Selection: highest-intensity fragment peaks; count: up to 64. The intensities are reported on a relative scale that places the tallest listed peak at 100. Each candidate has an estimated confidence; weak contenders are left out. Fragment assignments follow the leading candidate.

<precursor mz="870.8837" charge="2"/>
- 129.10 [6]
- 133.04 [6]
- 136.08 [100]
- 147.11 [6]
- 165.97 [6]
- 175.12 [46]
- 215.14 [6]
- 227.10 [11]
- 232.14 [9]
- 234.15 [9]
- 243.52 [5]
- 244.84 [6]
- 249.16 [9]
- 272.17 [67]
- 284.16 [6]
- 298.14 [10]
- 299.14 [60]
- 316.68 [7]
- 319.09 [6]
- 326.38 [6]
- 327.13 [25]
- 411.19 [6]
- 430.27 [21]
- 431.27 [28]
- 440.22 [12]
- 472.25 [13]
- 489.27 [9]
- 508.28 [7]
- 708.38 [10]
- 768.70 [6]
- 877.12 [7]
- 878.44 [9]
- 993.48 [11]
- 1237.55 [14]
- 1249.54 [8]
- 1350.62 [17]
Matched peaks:
136.08,immonium Y
272.17,y2
299.14,a2
175.12,y1
327.13,b2
1350.62,y12-CH4SO
472.25,y4
440.22,b3
227.10,int. EP
298.14,int. AEP
708.38,y6
Candidate: YYLEDDSM[+15.9949]HVAEPR, 0.75
Observed mass: 1739.753 Da

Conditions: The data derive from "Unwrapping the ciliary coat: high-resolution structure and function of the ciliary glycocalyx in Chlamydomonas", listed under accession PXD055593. The sample comes from Chlamydomonas reinhardtii. Conditions of this sample: strain: M32; genotype: wild type; material: isolated cilia. Digested with trypsin. Peptides were fragmented with HCD and the spectra were recorded on Q Exactive HF.